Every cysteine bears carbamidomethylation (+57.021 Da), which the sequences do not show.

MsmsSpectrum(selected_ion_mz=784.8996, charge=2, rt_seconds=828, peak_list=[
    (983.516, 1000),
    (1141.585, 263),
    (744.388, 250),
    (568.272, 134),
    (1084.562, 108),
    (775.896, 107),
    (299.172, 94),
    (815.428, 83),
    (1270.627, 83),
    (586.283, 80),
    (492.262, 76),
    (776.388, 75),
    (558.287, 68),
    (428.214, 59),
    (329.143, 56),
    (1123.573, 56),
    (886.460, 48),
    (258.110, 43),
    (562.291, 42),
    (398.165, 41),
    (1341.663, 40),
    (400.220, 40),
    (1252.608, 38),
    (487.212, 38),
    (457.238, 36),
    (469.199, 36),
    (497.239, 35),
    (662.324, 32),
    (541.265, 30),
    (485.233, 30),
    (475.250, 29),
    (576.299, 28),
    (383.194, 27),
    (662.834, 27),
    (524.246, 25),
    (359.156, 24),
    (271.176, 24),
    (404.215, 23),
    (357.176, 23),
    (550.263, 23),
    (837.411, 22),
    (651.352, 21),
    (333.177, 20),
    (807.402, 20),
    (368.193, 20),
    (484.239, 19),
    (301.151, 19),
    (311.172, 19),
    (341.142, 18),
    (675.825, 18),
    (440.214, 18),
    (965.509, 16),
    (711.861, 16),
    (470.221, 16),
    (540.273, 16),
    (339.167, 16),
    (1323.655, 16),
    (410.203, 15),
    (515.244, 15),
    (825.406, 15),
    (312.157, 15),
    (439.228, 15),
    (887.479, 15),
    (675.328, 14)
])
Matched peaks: {"258.110": "internal-AEG", "271.176": "a4", "299.172": "b4", "301.151": "internal-TAAG", "311.172": "internal-AAPA", "329.143": "internal-AAGE", "333.177": "y3", "357.176": "internal-VAEG", "359.156": "internal-AEGT", "400.220": "a5", "404.215": "y4", "410.203": "b5-H2O", "428.214": "b5", "457.238": "y5-H2O", "475.250": "y5", "485.233": "b6", "492.262": "y11 2+", "558.287": "y6-H2O", "562.291": "y13-H2O 2+", "568.272": "b7-H2O", "576.299": "y6", "586.283": "b7", "662.324": "y15-H2O 2+", "711.861": "y16-H2O 2+", "744.388": "y8", "775.896": "p-H2O 2+", "776.388": "p-NH3 2+", "807.402": "b10-H2O", "815.428": "y9", "825.406": "b10", "886.460": "y10", "965.509": "y11-H2O", "983.516": "y11", "1084.562": "y12", "1123.573": "y13-H2O", "1141.585": "y13", "1252.608": "y14-H2O", "1270.627": "y14", "1323.655": "y15-H2O", "1341.663": "y15"}
Peptide call: GAVAEGTPAAPATAAGEK
Estimated probability: 0.99
Intensity explained: 86%
Bond coverage: 12 of 17
Protein match: Sec translocon accessory complex subunit YajC (yajC, Q1D3B5)
Location: 97-114
Measured neutral mass: 1567.785 Da
Order not shown by the fragments: G1-V3, P11-A12, G16-K18

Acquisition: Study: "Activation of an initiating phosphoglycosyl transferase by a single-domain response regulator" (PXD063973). Species of origin: Myxococcus xanthus DK 1622. Sample details: strain: DK1622 background; material: cells. The sample was digested using trypsin. Instrument: Orbitrap Exploris 480; fragmentation: HCD.